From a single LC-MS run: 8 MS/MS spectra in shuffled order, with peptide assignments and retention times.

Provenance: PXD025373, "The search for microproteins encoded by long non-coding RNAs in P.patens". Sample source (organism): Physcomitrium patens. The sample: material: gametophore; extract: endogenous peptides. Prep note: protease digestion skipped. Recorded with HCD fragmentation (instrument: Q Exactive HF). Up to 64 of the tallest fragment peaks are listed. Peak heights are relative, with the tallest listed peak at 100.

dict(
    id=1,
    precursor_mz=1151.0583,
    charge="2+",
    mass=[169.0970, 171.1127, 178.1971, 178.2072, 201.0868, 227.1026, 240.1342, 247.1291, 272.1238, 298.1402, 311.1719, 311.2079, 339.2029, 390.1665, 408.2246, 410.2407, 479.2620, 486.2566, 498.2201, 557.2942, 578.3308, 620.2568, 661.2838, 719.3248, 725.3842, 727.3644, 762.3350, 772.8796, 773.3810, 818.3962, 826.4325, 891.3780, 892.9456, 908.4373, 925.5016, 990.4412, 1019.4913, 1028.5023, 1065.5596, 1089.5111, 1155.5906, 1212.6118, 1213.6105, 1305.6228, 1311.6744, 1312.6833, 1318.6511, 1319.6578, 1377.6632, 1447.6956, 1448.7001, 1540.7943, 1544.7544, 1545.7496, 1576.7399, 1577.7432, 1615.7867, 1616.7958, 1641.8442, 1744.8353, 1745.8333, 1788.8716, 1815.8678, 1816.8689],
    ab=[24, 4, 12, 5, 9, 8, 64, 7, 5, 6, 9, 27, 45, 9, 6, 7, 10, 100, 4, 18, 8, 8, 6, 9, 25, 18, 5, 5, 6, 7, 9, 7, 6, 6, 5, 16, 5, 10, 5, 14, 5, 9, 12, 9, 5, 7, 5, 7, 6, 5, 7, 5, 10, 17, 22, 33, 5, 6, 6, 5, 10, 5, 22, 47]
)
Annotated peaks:
247.13: y2
486.26: y5
557.29: y6
725.38: y8
1212.61: y12
1311.67: y13
201.09: b2
272.12: b3
498.22: b5
661.28: b6
762.34: b7
891.38: b8
990.44: b9
1089.51: b10
1318.65: b12
1447.70: b13
1576.74: b14
1744.84: b16
1815.87: b17
908.44: b17²⁺
1019.49: b20-NH3²⁺
240.13: PAA internal
298.14: EAP internal
311.17: AAPA internal
339.20: PAAV internal
390.17: PEY internal
408.22: PAAPA internal
479.26: PAAPAA internal
620.26: PEYTE internal
719.32: PEYTEV internal
1213.61: y12+i
1312.68: y13+i
1319.66: b12+i
1448.70: b13+i
1577.74: b14+i
1745.83: b16+i
Proposed sequence: AEAPEYTEVVKTEEPAAPAAVE
Probability correct: 0.99
Other contenders: -
RT (min): 46.2

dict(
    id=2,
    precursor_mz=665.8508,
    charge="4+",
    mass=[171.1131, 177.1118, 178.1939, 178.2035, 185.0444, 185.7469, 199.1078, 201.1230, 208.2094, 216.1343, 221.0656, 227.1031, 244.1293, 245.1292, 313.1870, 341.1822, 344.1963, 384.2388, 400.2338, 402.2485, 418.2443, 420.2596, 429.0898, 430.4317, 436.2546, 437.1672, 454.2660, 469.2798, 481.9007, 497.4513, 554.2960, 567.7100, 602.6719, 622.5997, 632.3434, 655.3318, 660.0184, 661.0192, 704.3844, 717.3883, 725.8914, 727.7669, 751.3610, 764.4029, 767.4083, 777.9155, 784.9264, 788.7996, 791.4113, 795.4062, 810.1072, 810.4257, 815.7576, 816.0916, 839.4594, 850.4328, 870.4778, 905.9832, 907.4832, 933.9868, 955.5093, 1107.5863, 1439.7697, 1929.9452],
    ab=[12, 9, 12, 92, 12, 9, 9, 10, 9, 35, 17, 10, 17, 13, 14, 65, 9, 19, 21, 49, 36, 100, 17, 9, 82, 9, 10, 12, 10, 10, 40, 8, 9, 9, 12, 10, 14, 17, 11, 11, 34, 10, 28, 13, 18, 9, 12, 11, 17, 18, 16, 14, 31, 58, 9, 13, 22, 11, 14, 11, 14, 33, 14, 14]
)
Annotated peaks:
244.13: y2
341.18: y3
469.28: y4
632.34: y5
795.41: y6
1107.59: y9
554.30: y9²⁺
725.89: y12²⁺
791.41: y13²⁺
905.98: y15²⁺
955.51: y16²⁺
815.76: y21³⁺
216.13: b2
751.36: b7
850.43: b8
227.10: y2-NH3
199.11: b2-NH3
313.19: PSK internal
344.20: PFV internal
437.17: SYDA internal
767.41: PSKYYK internal
816.09: y21³⁺+i
Proposed sequence: SKSYDAVVTKMPFVPSKYYKPPQ
Probability correct: 0.99
Other contenders: -
RT (min): 49.0

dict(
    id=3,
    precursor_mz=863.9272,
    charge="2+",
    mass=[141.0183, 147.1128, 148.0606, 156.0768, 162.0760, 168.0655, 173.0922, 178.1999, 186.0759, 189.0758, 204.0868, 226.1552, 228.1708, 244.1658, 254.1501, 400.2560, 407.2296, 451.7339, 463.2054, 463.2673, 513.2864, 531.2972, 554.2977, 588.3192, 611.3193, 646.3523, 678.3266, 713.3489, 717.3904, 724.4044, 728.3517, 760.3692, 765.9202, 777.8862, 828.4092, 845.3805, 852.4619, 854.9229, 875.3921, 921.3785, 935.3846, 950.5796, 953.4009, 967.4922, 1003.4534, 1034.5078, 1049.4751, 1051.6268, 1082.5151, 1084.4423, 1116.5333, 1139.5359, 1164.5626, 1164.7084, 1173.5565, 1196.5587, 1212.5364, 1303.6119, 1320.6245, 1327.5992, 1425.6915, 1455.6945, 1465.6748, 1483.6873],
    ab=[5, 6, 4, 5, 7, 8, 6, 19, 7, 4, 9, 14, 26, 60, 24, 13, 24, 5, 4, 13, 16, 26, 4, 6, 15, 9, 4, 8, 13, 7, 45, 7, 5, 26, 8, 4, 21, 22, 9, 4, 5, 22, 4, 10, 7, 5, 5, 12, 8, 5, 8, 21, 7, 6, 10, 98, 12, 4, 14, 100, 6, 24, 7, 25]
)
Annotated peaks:
147.11: y1
244.17: y2
407.23: y3
554.30: y4
611.32: y5
724.40: y6
852.46: y8
967.49: y9
1082.52: y10
1139.54: y11
1196.56: y12
1327.60: y13
1455.69: y14
728.35: y14²⁺
777.89: y15²⁺
828.41: y16²⁺
173.09: b2
400.26: b4
531.30: b5
588.32: b6
760.37: b8
875.39: b9
1003.45: b11
1116.53: b12
1173.56: b13
1320.62: b14
1483.69: b15
226.16: y2-H2O
254.15: b3-H2O
513.29: b5-H2O
1465.67: b15-H2O
854.92: p-H2O²⁺
228.17: VK internal
Proposed sequence: ATVKMGGDDGALGFYPK
Probability correct: 0.99
Other contenders: -
RT (min): 45.1

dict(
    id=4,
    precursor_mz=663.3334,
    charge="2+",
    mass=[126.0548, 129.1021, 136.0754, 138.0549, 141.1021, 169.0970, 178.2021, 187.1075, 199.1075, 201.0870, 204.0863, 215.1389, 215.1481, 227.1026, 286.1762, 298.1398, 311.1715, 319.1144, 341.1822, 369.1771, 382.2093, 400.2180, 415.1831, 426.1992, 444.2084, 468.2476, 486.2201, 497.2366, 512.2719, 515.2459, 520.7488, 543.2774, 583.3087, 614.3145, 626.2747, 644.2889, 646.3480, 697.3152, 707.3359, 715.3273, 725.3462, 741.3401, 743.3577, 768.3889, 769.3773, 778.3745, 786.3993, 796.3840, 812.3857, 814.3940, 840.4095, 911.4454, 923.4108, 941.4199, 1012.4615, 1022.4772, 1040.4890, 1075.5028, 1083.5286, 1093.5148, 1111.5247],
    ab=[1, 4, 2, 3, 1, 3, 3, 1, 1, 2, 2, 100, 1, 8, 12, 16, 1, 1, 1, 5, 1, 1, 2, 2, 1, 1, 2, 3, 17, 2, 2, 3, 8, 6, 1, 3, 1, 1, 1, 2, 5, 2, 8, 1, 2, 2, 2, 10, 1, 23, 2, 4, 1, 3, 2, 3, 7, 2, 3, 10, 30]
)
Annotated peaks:
215.14: y2
286.18: y3
512.27: y5
583.31: y6
201.09: b2
444.21: b4
515.25: b5
644.29: b6
743.36: b7
814.39: b8
911.45: b9
1040.49: b10
520.75: b10²⁺
1111.52: b11
311.17: b3-H2O
426.20: b4-H2O
497.24: b5-H2O
626.27: b6-H2O
725.35: b7-H2O
796.38: b8-H2O
1022.48: b10-H2O
1093.51: b11-H2O
786.40: a8
1083.53: a11
141.10: AP-CO internal
169.10: AP internal
199.11: PE-CO internal
227.10: PE internal
298.14: APE internal
369.18: APEA internal
415.18: DAEV internal
Proposed sequence: EAKDAEVAPEAPV
Probability correct: 0.99
Other contenders: -
RT (min): 26.0

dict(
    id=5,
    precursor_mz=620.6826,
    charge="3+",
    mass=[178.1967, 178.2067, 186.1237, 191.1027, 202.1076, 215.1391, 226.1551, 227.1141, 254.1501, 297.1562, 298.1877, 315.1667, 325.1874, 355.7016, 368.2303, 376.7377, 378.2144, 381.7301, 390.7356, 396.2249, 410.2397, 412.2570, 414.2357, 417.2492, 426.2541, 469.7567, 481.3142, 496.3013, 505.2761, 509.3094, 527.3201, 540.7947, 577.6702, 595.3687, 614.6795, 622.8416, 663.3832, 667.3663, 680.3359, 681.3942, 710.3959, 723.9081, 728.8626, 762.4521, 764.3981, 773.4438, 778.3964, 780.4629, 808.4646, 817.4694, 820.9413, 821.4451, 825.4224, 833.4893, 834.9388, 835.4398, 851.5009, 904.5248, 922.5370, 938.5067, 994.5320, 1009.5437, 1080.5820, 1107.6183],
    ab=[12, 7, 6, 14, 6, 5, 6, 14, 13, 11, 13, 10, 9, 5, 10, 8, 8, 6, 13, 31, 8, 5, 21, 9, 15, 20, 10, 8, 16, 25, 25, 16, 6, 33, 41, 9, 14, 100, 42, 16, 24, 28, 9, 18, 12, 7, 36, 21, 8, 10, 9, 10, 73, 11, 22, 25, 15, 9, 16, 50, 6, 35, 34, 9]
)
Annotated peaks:
227.11: y2
496.30: y4
595.37: y5
298.19: y5²⁺
710.40: y6
355.70: y6²⁺
825.42: y7
938.51: y8
469.76: y8²⁺
1009.54: y9
505.28: y9²⁺
1080.58: y10
540.79: y10²⁺
667.37: y13²⁺
723.91: y14²⁺
773.44: y15²⁺
577.67: y17³⁺
315.17: b3
414.24: b4
527.32: b5
681.39: b7
780.46: b8
390.74: b8²⁺
851.50: b9
426.25: b9²⁺
922.54: b10
817.47: b16²⁺
297.16: b3-H2O
396.22: b4-H2O
509.31: b5-H2O
663.38: b7-H2O
762.45: b8-H2O
381.73: b8-H2O²⁺
833.49: b9-H2O
417.25: b9-H2O²⁺
904.52: b10-H2O
808.46: b16-H2O²⁺
614.68: p-H2O³⁺
186.12: GK internal
254.15: PGV internal
325.19: PGVA internal
Proposed sequence: EGKVLPGVAALDDVRIHA
Probability correct: 0.99
Other contenders: -
RT (min): 54.9

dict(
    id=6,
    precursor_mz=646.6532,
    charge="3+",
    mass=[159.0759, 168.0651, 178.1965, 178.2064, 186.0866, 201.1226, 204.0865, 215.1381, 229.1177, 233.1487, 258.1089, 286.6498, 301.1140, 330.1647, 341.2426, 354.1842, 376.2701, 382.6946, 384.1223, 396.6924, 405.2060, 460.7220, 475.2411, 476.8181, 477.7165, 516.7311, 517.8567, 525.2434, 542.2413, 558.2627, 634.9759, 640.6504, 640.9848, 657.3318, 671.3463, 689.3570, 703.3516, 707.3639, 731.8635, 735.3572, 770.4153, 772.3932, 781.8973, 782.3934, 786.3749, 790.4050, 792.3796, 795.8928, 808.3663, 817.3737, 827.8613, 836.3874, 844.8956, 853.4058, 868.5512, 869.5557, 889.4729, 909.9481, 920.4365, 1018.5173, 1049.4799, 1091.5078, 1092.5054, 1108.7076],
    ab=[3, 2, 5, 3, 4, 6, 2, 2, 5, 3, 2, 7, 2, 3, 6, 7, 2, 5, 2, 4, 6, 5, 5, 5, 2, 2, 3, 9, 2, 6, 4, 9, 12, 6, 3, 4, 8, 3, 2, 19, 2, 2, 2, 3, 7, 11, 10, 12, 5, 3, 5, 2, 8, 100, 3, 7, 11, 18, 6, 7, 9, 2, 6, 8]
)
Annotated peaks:
233.15: y2
689.36: y6
790.41: y7
889.47: y8
1018.52: y9
475.24: b5
286.65: b6²⁺
735.36: b7
792.38: b8
396.69: b8²⁺
920.44: b9
460.72: b9²⁺
1049.48: b10
525.24: b10²⁺
703.35: b13²⁺
731.86: b14²⁺
795.89: b15²⁺
853.41: b16²⁺
909.95: b17²⁺
215.14: y2-H2O
330.16: y3-H2O
671.35: y6-H2O
772.39: y7-H2O
229.12: b5-H2O²⁺
516.73: b10-NH3²⁺
844.90: b16-NH3²⁺
707.36: a7
640.65: p-H2O³⁺
186.09: GQ internal
201.12: VT internal
258.11: QE internal
301.11: GQD internal
640.98: p-H2O³⁺+i
Proposed sequence: FRGGGPYGQEVTRGQDLT
Probability correct: 0.99
Other contenders: -
RT (min): 30.5

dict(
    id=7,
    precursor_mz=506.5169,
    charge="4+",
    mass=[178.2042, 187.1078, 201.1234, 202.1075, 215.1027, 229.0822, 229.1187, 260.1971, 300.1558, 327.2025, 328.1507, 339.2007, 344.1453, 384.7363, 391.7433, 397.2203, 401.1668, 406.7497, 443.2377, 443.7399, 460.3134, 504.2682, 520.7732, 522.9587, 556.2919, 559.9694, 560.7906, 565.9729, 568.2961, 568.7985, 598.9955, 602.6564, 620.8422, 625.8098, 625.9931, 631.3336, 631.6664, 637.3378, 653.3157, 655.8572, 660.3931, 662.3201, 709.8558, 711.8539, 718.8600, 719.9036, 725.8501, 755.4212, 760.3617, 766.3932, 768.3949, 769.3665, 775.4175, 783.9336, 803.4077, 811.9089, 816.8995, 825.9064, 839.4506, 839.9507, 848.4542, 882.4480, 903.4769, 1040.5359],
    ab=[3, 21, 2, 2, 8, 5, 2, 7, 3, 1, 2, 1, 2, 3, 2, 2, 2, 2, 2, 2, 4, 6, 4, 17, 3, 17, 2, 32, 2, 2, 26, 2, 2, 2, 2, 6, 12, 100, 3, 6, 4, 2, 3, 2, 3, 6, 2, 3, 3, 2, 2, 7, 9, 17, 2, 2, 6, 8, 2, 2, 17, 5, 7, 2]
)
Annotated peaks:
260.20: y2
460.31: y4
660.39: y6
775.42: y7
903.48: y8
1040.54: y9
520.77: y9²⁺
556.29: y10²⁺
655.86: y12²⁺
719.90: y13²⁺
755.42: y14²⁺
783.93: y15²⁺
522.96: y15³⁺
848.45: y16²⁺
565.97: y16³⁺
599.00: y17³⁺
637.34: y18³⁺
229.08: b2
328.15: b3
560.79: b11²⁺
443.24: y8-H2O²⁺
839.45: y16-H2O²⁺
300.16: a3
187.11: DV-CO internal
201.12: SI internal
215.10: DV internal
229.12: VE internal
344.15: DVE internal
401.17: DVEG internal
443.74: y8-H2O²⁺+i
839.95: y16-H2O²⁺+i
Proposed sequence: [+42.0106]-ADVEGAKAKAHQDAESILK
Probability correct: 0.99
Other contenders: -
RT (min): 39.0

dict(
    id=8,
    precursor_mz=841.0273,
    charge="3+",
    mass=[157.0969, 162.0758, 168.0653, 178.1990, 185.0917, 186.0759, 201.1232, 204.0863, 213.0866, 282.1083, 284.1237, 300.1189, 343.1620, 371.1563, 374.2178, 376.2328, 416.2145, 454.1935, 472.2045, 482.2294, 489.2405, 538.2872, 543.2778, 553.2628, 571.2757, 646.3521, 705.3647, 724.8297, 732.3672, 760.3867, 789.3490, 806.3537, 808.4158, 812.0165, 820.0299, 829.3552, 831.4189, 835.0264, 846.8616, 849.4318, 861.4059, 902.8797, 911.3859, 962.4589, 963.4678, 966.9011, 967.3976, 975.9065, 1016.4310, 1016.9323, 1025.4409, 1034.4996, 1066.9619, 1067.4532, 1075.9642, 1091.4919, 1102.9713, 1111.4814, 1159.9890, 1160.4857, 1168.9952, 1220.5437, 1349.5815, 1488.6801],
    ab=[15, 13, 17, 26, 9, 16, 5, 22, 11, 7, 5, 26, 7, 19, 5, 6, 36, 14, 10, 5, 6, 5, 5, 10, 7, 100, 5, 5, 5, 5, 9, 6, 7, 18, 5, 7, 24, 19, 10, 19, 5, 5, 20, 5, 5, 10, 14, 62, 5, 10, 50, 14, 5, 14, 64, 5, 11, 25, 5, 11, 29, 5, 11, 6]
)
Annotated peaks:
489.24: y4
732.37: y6
861.41: y7
962.46: y8
1091.49: y9
1220.54: y10
1349.58: y11
724.83: y12²⁺
789.35: y13²⁺
846.86: y14²⁺
911.39: y15²⁺
975.91: y16²⁺
1025.44: y17²⁺
1075.96: y18²⁺
1111.48: y19²⁺
1169.00: y20²⁺
812.02: y21³⁺
185.09: b2
300.12: b3
371.16: b4
472.20: b5
571.28: b6
829.36: b8
902.88: y15-NH3²⁺
966.90: y16-H2O²⁺
967.40: y16-NH3²⁺
1016.43: y17-H2O²⁺
1066.96: y18-H2O²⁺
1067.45: y18-NH3²⁺
1102.97: y19-NH3²⁺
1159.99: y20-H2O²⁺
1160.49: y20-NH3²⁺
282.11: b3-H2O
454.19: b5-H2O
553.26: b6-H2O
157.10: a2
343.16: a4
543.28: a6
835.03: p-H2O³⁺
201.12: TV internal
213.09: PD internal
284.12: PDA internal
963.47: y8+i
1016.93: y17-H2O²⁺+i
Proposed sequence: SPDATVEEDEVEEETEKDRAEN
Probability correct: 0.99
Other contenders: -
RT (min): 34.8